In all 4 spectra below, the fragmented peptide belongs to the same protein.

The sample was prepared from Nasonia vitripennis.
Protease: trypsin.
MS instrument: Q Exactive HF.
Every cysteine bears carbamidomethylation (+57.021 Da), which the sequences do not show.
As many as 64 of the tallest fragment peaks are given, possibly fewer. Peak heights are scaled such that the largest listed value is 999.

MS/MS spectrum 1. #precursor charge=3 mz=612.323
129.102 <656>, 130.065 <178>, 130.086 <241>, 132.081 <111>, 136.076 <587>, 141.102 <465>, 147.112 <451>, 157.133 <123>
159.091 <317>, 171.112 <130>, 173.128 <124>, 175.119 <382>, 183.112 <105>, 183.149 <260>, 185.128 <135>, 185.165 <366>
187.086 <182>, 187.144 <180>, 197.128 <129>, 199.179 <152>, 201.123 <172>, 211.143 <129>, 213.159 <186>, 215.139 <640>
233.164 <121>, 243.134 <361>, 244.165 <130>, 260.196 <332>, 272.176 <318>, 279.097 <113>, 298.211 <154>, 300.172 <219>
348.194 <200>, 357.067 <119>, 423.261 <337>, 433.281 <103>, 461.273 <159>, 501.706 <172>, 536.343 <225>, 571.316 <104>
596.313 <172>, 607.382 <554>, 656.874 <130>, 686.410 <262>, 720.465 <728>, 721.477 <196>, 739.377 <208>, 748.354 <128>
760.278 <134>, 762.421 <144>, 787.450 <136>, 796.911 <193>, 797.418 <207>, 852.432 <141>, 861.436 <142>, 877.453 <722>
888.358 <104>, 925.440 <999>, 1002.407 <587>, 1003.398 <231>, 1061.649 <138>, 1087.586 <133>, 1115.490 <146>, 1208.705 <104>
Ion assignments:
129.102: y1-H2O
130.086: y1-NH3
136.076: imm Y
147.112: y1
215.139: a2
243.134: b2
260.196: y2
298.211: int IIA
348.194: int ALY
423.261: y3
461.273: int IALY
501.706: b8^2+
536.343: y4
607.382: y5
720.465: y6
796.911: y13^2+
797.418: y13^2+ 13C
852.432: y14-H2O^2+
861.436: y14^2+
888.358: b7
1002.407: b8
1061.649: y9
1115.490: b9
1208.705: y10
Peptide: LECSHFNNIIALYLK [almost certain, 99%]

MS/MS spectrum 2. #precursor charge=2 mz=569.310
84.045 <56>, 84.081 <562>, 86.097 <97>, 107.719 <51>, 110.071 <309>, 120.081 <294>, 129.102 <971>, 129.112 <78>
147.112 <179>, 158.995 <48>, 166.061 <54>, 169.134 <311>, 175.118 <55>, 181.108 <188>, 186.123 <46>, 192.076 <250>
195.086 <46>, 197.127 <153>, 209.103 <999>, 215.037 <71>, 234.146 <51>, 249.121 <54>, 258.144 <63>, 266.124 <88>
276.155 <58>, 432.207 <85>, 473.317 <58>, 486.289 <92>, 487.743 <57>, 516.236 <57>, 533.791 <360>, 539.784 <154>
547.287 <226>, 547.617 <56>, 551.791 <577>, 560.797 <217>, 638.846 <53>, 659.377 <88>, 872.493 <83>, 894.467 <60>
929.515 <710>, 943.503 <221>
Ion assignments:
84.081: imm K-NH3
86.097: imm L/I
110.071: imm H
129.102: y1-H2O
129.112: imm R
147.112: y1
181.108: a2
186.123: y2-H2O
195.086: int HG
209.103: b2
266.124: b3
473.317: y4
487.743: b10-NH3^2+
533.791: y10^2+
560.797: p-NH3^2+
659.377: y6
872.493: y8
929.515: y9
Peptide: AHGNVADRIGK [almost certain, 99%]

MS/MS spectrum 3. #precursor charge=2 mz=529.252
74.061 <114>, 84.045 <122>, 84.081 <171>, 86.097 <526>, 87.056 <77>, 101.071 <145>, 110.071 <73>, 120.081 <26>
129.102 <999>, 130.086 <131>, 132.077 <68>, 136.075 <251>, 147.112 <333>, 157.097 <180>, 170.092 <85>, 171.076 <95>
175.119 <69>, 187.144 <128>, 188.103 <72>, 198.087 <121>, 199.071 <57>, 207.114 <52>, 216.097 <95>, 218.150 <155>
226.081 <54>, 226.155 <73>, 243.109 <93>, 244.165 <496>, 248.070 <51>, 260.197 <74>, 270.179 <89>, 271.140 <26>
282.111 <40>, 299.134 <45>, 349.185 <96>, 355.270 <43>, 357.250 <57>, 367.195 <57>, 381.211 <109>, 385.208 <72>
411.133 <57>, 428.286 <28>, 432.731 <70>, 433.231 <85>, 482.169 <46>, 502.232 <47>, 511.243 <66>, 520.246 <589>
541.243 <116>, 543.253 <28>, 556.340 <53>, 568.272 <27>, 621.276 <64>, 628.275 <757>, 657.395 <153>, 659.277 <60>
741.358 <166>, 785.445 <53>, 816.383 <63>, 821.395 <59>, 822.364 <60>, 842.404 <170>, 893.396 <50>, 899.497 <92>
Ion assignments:
74.061: imm T
84.045: imm Q-NH3
84.081: imm K-NH3
86.097: imm L/I
101.071: a1
129.102: y1-H2O
130.086: y1-NH3
136.075: imm Y
147.112: y1
188.103: a2
198.087: b2-H2O
199.071: b2-NH3
216.097: b2
218.150: y2
248.070: int SC
299.134: b3-H2O
381.211: y3
411.133: int SCY
482.169: int SCYA
520.246: p-H2O^2+
541.243: y4
628.275: y5
659.277: b6-H2O
741.358: y6
842.404: y7
Peptide: QSTISCYAK [almost certain, 99%]
Probable second peptide in the scan: GVNQTQALPK (2+, m/z 528.30): b2 157.097, y2 244.165, b3 271.140, y3 357.250, y4 428.286, y5 556.340, y6 657.395, y7 785.445, y8 899.497

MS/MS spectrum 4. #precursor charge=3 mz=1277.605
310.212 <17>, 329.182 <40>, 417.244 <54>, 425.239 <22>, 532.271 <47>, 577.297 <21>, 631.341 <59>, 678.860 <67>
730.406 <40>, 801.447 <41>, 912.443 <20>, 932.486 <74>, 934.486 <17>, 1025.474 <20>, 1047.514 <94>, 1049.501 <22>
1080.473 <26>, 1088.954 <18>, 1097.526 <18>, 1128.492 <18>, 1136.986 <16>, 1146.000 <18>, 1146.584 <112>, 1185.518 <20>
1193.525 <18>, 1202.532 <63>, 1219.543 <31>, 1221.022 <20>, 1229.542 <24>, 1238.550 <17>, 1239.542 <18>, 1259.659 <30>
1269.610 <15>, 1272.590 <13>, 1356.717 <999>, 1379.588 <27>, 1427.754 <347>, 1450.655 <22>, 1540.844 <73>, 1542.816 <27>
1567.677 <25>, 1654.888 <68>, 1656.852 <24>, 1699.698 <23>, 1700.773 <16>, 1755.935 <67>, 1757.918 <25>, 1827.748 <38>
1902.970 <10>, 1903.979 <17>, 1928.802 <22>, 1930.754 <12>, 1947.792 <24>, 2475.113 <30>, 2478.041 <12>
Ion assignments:
310.212: int PIV
329.182: b3
417.244: y3
425.239: int PIVD
532.271: y4
631.341: y5
678.860: y12^2+
730.406: y6
801.447: y7
912.443: b8
932.486: y8
1047.514: y9
1088.954: b19^2+
1136.986: b20-H2O^2+
1146.000: b20^2+
1146.584: y10
1193.525: b21-H2O^2+
1202.532: b21^2+
1219.543: b11
1229.542: b22-NH3^2+
1259.659: y11
1356.717: y12
1379.588: b12
1427.754: y13
1540.844: y14
1567.677: b14
1654.888: y15
1755.935: y16
1827.748: b16
1902.970: y17
1903.979: y17 13C
1928.802: b17
2475.113: b22
Peptide: LNTKPDENGSYCSTMETFTNLAPIVDMAVVDLER [almost certain, 99%]

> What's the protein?
DNA damage-binding protein 1 (A0A7M7LMT6).

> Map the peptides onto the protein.
AHGNVADRIGK (107-117), QSTISCYAK (258-266), LNTKPDENGSYCSTMETFTNLAPIVDMAVVDLER (339-372), LECSHFNNIIALYLK (901-915).

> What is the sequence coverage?
6%, that is 69 of 1140 residues.